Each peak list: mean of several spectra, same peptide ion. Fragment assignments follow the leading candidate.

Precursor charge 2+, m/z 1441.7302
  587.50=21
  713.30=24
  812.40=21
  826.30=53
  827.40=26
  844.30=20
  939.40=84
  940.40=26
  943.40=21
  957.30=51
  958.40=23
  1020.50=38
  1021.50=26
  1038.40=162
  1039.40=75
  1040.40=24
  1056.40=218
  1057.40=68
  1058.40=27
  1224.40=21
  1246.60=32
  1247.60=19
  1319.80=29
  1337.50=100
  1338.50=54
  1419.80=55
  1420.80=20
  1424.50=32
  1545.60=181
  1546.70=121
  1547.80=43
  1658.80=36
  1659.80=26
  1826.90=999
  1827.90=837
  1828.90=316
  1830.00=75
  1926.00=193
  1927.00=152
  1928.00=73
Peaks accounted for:
m/z 587.50: y5
m/z 713.30: b7-H2O
m/z 826.30: b8-H2O
m/z 844.30: b8
m/z 939.40: b9-H2O
m/z 957.30: b9
m/z 958.40: b9+i
m/z 1038.40: b10-H2O
m/z 1056.40: b10
m/z 1057.40: b10+i
m/z 1224.40: b12
m/z 1246.60: y11
m/z 1247.60: y11+i
m/z 1337.50: b13
m/z 1338.50: b13+i
m/z 1545.60: y14
m/z 1546.70: y14+i
m/z 1658.80: y15
m/z 1659.80: y15+i
m/z 1826.90: y17
m/z 1827.90: y17+i
m/z 1926.00: y18
m/z 1927.00: y18+i
Proposed sequence: EDGTQSLIIVPALPSDSGEWTVVAQNR (0.90)
Molecular formula: C125H200N34O44 | Calculated monoisotopic mass: 2881.4458 Da | Matched intensity: 79% | Bonds covered: 7 of 26 | Order taken from the database: E1-I8, P11-A12, P14-D16, S17-V22, V23-R27

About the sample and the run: Taxon: Rattus norvegicus. Fragmentation was done with CID. Low-resolution MS/MS; allow 0.5 m/z on fragment masses.